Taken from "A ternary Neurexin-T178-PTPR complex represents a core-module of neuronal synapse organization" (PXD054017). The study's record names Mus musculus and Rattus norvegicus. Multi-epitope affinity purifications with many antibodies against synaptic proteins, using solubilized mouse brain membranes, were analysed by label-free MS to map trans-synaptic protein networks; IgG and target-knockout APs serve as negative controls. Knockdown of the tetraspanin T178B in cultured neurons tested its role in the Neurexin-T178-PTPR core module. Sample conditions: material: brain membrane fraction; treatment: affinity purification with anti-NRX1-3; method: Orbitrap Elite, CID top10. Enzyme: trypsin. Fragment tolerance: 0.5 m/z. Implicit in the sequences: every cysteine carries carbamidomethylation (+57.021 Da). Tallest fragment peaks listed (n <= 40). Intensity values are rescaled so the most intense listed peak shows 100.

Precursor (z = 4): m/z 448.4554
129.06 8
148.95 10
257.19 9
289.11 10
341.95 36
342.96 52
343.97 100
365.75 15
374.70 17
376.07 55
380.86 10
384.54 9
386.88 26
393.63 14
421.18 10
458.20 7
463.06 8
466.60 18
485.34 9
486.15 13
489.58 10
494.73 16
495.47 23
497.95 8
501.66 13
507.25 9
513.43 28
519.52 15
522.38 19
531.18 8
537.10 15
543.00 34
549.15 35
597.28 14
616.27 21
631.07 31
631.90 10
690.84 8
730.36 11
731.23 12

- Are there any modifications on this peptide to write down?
  Modifications to report: none.

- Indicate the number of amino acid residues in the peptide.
  It contains 16 residues.

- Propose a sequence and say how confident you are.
  QCSKEDKEGTDHSAAK (99%)

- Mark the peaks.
  * 129.06 = y1-H2O
* 289.11 = y3 or b2
* 374.70 = b6++
* 376.07 = y4 or b3
* 393.63 = y8++
* 458.20 = y9++
* 486.15 = b4-H2O
* 501.66 = b13+++ or y14+++
* 513.43 = y5 or y10-H2O++
* 522.38 = y10++
* 549.15 = b15+++
* 616.27 = b5-NH3
* 731.23 = b6-NH3

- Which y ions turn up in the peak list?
  y8, y9 and y10.

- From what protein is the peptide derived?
  Metabotropic glycine receptor (Gpr158, Q8C419, Mus musculus), residues 768 to 783; it is shared, with other genes numbering 1.

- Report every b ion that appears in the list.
  b6 and b15.

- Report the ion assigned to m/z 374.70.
  m/z 374.70 = b6++; the first 6 residues (QCSKED), charge 2+.